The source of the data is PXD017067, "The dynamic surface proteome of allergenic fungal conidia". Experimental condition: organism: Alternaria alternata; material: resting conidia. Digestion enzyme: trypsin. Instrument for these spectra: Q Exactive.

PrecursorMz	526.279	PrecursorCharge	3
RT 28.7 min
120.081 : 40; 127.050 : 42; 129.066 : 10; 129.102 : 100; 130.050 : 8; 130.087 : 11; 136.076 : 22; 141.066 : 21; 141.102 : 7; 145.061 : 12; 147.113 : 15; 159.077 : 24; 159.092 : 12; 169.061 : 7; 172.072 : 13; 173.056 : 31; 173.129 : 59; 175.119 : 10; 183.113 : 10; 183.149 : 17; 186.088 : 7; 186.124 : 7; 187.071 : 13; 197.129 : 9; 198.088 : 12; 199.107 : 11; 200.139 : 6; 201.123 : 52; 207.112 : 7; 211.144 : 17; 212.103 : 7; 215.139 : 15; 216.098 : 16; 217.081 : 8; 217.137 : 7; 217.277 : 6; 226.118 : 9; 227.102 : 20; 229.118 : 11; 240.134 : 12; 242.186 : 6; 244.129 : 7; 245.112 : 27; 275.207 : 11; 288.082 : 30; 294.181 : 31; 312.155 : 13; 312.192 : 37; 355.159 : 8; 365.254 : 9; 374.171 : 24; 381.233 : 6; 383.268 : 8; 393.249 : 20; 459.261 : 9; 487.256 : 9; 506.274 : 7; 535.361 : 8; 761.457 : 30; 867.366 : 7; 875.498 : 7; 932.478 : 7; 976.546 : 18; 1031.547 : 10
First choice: GDDLTVTNPEFIKK
ID confidence: high
Matched intensity: 33% | Bond coverage: 8 of 13 | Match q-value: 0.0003 | Observed mass: 1575.815 Da | Termini: one end was not made by the enzyme
Fragment annotation: immonium F 120.081; y1-H2O 129.102; y1-NH3 130.087; a2 145.061; y1 147.113; b2 173.056; y2 275.207; b3 288.082; int PEF 374.171; y6^2 381.233; int PEFI 487.256; y4 535.361; y6 761.457; y7 875.498; y8 976.546